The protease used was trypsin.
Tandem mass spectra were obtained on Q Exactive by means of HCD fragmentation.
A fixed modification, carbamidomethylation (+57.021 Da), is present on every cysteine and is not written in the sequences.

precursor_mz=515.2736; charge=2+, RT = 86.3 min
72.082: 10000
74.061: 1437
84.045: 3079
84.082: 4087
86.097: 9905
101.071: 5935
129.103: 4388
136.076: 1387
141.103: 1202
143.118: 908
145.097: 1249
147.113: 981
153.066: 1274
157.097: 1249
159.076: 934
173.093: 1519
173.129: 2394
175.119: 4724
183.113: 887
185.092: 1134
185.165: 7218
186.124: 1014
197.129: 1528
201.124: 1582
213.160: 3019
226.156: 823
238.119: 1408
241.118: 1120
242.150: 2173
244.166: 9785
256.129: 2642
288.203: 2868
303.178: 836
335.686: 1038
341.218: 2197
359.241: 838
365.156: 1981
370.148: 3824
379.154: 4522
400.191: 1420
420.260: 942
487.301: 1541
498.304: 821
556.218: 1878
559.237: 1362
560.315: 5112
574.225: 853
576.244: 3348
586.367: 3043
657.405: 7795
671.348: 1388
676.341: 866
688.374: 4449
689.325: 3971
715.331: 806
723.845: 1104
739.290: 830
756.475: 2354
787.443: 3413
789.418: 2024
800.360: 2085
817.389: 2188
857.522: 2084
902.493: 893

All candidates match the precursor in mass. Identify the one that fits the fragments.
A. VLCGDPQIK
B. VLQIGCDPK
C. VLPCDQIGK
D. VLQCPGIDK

Option B, VLQIGCDPK.

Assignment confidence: 0.99
Annotated peaks: 72.082: imm V, 86.097: imm L/I, 244.166: y2, 185.165: a2, 101.071: imm Q, 129.103: y1-H2O, 84.082: imm K-NH3, 689.325: y6, 576.244: y5, 84.045: imm Q-NH3, 213.160: b2, 341.218: b3, 817.389: y7, 800.360: y7-NH3, 400.191: y7-H2O²⁺, 671.348: b6, 147.113: y1, 226.156: y2-H2O